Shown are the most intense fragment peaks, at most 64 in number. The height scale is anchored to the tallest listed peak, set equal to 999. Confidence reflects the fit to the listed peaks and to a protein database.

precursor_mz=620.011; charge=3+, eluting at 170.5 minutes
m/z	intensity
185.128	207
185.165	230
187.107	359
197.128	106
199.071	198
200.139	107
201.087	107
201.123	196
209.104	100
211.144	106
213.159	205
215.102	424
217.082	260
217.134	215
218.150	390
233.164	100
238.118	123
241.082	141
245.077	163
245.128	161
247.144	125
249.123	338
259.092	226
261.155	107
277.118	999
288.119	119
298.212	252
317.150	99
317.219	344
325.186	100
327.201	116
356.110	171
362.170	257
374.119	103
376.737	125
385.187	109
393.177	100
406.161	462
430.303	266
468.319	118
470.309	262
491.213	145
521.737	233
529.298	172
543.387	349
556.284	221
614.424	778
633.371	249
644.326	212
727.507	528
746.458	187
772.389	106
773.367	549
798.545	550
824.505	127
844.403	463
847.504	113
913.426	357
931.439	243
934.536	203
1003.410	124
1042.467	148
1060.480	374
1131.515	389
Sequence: KADTIDEASEALALLVAK (0.99)
Elemental formula: C81H140N20O29; Backbone bonds with an ion: 13 of 17; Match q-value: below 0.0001; Protein: Methyltransferase, putative (CT0383, Q8KFE4); Location: 51-68; Precursor neutral mass: 1857.011 Da; Order taken from the database: K1-A2, D3-I5, A17-K18
Peak assignments: 185.128 is AL internal | 185.165 is LV-CO internal | 199.071 is DT-H2O internal | 200.139 is b2 | 201.087 is EA internal | 201.123 is y2-NH3 | 213.159 is LV internal | 217.082 is DT internal | 218.150 is y2 | 245.077 is DE internal | 288.119 is ADT internal | 298.212 is LAL internal | 317.219 is y3 | 430.303 is y4 | 521.737 is b10-H2O++ | 529.298 is b5 | 543.387 is y5 | 614.424 is y6 | 644.326 is b6 | 727.507 is y7 | 773.367 is b7 | 798.545 is y8 | 844.403 is b8 | 913.426 is b9-H2O | 931.439 is b9 | 1042.467 is b10-H2O | 1060.480 is b10 | 1131.515 is b11

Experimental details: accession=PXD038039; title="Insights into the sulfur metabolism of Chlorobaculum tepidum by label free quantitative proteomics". Sample from Chlorobaculum tepidum TLS. Experimental condition: material: whole cell lysate; time: 20 hours post incubation. The protease here was trypsin. Fragment ions were generated by HCD.